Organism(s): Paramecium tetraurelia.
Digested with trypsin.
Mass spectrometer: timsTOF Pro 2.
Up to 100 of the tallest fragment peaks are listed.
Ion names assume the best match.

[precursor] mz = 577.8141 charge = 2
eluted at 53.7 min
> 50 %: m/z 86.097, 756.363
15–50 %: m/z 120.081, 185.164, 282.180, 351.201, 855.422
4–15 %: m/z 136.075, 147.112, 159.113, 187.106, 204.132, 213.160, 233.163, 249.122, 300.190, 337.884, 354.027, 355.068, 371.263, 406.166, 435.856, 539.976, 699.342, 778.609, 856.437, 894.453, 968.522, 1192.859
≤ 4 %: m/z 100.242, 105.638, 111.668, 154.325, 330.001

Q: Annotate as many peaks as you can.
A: 86.097: imm(L/I) | 120.081: imm(F) | 136.075: imm(Y) | 147.112: y1 | 159.113: a2 | 185.164: int LV-CO | 187.106: b2 | 204.132: y2 | 213.160: int LV | 282.180: b3-H2O | 300.190: b3 | 351.201: y3 | 699.342: y7 | 756.363: y8 | 855.422: y9 | 968.522: y10

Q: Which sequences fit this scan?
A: VSLVGGYGAFGK, probability 99%